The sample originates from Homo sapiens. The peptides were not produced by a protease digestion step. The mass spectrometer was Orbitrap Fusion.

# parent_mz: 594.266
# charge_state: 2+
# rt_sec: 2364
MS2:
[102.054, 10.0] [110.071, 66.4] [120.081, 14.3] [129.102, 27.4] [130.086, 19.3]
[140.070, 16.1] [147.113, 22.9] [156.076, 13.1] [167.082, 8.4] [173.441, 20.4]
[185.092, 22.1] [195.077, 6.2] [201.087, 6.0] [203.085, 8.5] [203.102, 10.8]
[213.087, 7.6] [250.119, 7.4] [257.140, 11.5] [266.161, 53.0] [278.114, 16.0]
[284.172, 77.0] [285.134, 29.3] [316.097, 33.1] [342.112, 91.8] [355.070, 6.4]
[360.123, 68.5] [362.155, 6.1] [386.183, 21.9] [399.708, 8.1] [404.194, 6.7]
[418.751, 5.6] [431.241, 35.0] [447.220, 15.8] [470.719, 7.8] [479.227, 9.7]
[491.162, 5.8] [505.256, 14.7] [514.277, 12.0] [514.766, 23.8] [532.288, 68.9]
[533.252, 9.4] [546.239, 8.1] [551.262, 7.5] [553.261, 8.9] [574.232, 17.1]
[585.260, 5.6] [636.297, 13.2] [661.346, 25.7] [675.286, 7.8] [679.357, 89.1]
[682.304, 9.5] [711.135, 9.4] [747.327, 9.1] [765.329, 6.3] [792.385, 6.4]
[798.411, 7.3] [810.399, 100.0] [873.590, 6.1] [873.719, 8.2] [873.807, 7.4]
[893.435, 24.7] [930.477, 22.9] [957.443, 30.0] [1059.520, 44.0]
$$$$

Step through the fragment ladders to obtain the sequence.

With m/z 594.266 and charge 2+, the precursor has a neutral mass of 1186.517 Da.

Reading the y ions from the C-terminus, with water plus a proton (19.018) as the start:
y1 147.113: +128.095 = K
y2 284.172: +137.059 = H
y3 431.241: +147.069 = F
y4 532.288: +101.047 = T
y5 679.357: +147.069 = F
y6 810.399: +131.042 = M
The gap from the last y ion to the whole peptide (MH+) is 377.13, which corresponds to a gap, left open

Partial sequence: [377.13 Da]MFTFHK.

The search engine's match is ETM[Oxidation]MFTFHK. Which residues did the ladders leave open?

ETM[Oxidation] weighs 377.126, for the gap of 377.13.
Peptide mass: 1186.515 Da (calculated).

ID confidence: 99%
Peaks accounted for:
102.054 → a1
110.071 → immonium H
120.081 → immonium F
129.102 → y1-H2O
130.086 → y1-NH3
147.113 → y1
203.102 → a2
213.087 → b2-H2O
257.140 → int. FH-CO
266.161 → y2-H2O
284.172 → y2
285.134 → int. FH
360.123 → b3-H2O
386.183 → int. TFH
431.241 → y3
491.162 → b4-H2O
514.277 → y4-H2O
532.288 → y4
533.252 → int. FTFH
585.260 → precursor-H2O^2+
661.346 → y5-H2O
679.357 → y5
792.385 → y6-H2O
810.399 → y6
893.435 → y7-CH4SO